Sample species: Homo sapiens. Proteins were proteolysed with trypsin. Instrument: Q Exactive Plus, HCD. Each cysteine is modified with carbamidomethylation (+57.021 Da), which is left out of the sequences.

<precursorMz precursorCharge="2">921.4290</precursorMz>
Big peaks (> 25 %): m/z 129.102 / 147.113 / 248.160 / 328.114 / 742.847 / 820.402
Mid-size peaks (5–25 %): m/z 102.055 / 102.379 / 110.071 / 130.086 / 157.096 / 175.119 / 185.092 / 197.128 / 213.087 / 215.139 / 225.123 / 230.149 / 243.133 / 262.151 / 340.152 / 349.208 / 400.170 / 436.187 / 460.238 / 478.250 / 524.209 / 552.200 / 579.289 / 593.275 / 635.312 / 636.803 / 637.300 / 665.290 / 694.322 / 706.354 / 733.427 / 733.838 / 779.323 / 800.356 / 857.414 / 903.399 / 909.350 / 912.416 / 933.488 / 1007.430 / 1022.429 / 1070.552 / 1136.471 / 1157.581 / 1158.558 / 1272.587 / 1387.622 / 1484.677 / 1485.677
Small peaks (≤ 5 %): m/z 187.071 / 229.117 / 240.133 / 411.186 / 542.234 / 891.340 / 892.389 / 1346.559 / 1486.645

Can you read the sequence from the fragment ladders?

A neutral mass of 1840.843 Da follows from the precursor at m/z 921.4290 with charge 2+.

y series | from C-terminus | start H2O + H+ (19.018):
y1 147.113: +128.095 = K
y2 248.160: +101.047 = T
y3 349.208: +101.048 = T
y4 478.250: +129.042 = E
y5 593.275: +115.025 = D
y6 706.354: +113.079 = L/I
y7 820.402: +114.048 = N
y8 933.488: +113.086 = L/I
y9 1070.552: +137.064 = H
y10 1157.581: +87.029 = S
y12 1387.622: +230.041 = possibly D + D
y13 1484.677: +97.055 = P
MH+ minus the last y ion: 357.17 = a gap, left open

b series, read from the N-terminus, starting from a proton (1.007):
b2 243.133: +242.126 = a gap consistent with E + L/I, or K + N
b 909.350: +666.217 = a gap, left open
b 1022.429: +113.079 = L/I
b 1136.471: +114.042 = N

Given the precursor mass, the b ion at 243.133 and the y ion at 1484.677 break bonds that are 115.05 apart: D

These steps get as far as [gap 242.126]DP[gap 230.041]SHLNLDETTK, leaving the gaps open. Each L may be isoleucine.

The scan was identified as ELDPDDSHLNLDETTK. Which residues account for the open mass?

EL accounts for the 242.126 gap (calc. 242.127).
DD accounts for the 230.041 gap (calc. 230.054).
Total: 1840.833 Da calculated, 1840.843 Da from the precursor.

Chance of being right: 99%
Fragment ions: [(147.113, "y1"), (248.160, "y2"), (349.208, "y3"), (478.250, "y4"), (593.275, "y5"), (706.354, "y6"), (820.402, "y7"), (933.488, "y8"), (1070.552, "y9"), (1157.581, "y10"), (579.289, "y10^2"), (1272.587, "y11"), (636.803, "y11^2"), (1387.622, "y12"), (694.322, "y12^2"), (1484.677, "y13"), (742.847, "y13^2"), (800.356, "y14^2"), (243.133, "b2"), (909.350, "b8"), (1022.429, "b9"), (1136.471, "b10"), (129.102, "y1-H2O"), (130.086, "y1-NH3"), (230.149, "y2-H2O"), (460.238, "y4-H2O"), (733.838, "y13-H2O^2"), (225.123, "b2-H2O"), (340.152, "b3-H2O"), (891.340, "b8-H2O"), (102.055, "a1"), (215.139, "a2"), (912.416, "p-H2O^2"), (185.092, "internal DP-CO"), (213.087, "internal DP"), (229.117, "internal LD"), (328.114, "internal DPD"), (552.200, "internal PDDSH"), (665.290, "internal PDDSHL"), (110.071, "imm(H)"), (637.300, "y11^2 isotope"), (1485.677, "y13 isotope")]